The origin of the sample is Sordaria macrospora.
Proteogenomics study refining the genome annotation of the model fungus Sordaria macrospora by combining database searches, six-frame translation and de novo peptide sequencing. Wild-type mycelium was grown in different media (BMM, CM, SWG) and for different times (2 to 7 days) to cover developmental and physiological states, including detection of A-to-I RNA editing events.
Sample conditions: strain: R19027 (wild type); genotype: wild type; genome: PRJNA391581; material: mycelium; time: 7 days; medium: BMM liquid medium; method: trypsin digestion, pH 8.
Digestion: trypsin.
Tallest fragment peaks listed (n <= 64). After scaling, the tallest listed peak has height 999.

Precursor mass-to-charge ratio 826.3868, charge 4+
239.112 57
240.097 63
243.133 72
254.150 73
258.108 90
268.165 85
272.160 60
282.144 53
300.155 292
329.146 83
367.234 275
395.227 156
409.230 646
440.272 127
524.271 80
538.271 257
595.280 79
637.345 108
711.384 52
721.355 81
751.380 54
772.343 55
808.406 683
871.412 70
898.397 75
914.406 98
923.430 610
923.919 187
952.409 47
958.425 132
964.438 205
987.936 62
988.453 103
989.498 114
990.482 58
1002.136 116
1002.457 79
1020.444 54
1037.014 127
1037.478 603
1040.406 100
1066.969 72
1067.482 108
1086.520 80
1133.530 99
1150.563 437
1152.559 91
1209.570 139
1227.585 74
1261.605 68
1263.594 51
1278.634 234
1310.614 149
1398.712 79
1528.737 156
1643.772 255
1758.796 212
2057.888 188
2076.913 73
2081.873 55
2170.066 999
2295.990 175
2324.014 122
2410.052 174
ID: EGLIELTHNYGTESDDSYKINN(deam)GNVEPHR
ID confidence: 0.98
PTMs: deamidation on N22; Elemental formula: C140H212N40O53; Matched intensity: 64%; Backbone bonds with an ion: 19 of 28; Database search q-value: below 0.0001; Protein match: Lactoylglutathione lyase (SMACR_03451, A0A8S8ZWS3); Residues: 108-136; Species: Sordaria macrospora
Peaks accounted for: 808.406 -> y7 | 409.230 -> y3 | 923.430 -> y8 | 1037.478 -> y9 | 1150.563 -> y10 | 300.155 -> b3 | 538.271 -> y4 | 1643.772 -> y14 | 1278.634 -> y11 | 1758.796 -> y15 | 2057.888 -> y18-H2O | 2295.990 -> y20 | 2410.052 -> y21 | 395.227 -> b4-H2O | 1528.737 -> y13 | 1310.614 -> b12-H2O | 1209.570 -> b11-H2O | 989.498 -> b9-H2O | 637.345 -> y5 | 1133.530 -> b20^2 | 914.406 -> y16-H2O^2 | 1152.559 -> b10-H2O | 721.355 -> y12^2 | 524.271 -> b5-H2O | 1227.585 -> b11 | 243.133 -> IE internal | 1066.969 -> y19^2 | 1261.605 -> y11-NH3 | 987.936 -> y17^2 | 272.160 -> a3 | 990.482 -> b9-NH3 | 239.112 -> TH internal | 751.380 -> y6 | 1020.444 -> y9-NH3 | 282.144 -> b3-H2O